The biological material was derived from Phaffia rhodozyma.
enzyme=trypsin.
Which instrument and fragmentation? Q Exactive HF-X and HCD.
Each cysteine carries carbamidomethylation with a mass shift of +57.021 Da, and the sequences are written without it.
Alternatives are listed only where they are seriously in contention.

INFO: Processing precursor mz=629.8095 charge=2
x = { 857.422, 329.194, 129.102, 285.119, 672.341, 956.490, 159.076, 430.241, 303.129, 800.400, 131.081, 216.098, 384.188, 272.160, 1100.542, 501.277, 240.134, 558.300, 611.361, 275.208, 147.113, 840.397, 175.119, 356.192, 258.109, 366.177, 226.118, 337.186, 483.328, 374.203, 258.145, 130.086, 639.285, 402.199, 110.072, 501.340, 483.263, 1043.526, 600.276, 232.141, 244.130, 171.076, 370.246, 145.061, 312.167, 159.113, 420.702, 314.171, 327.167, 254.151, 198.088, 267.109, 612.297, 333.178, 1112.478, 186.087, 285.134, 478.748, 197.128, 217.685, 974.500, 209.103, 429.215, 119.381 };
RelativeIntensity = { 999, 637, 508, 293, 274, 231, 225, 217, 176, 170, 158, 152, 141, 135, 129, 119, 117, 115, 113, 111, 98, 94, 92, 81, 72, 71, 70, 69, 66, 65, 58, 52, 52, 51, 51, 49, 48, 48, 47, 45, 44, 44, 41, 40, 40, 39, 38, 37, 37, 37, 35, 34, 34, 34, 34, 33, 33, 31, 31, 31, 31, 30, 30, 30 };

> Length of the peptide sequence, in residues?
A total of 13 residues.

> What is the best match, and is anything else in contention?
SAGSVGQNQTPGR (prob. 0.99)

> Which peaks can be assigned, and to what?
175.119 -> y1 | 232.141 -> y2 | 329.194 -> y3 | 430.241 -> y4 | 558.300 -> y5 | 672.341 -> y6 | 800.400 -> y7 | 857.422 -> y8 | 429.215 -> y8++ | 956.490 -> y9 | 478.748 -> y9++ | 1043.526 -> y10 | 1100.542 -> y11 | 159.076 -> b2 | 216.098 -> b3 | 303.129 -> b4 | 402.199 -> b5 | 312.167 -> y3-NH3 | 840.397 -> y8-NH3 | 420.702 -> y8-NH3++ | 198.088 -> b3-H2O | 285.119 -> b4-H2O | 384.188 -> b5-H2O | 131.081 -> a2 | 374.203 -> a5 | 145.061 -> internal GS | 186.087 -> internal GQ | 226.118 -> internal GSV-H2O | 244.130 -> internal GSV | 327.167 -> internal QTP

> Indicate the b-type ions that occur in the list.
b2, b3, b4 and b5.

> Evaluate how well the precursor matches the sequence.
The theoretical value, m/z 629.8104, yields a relative error of -1.4 ppm.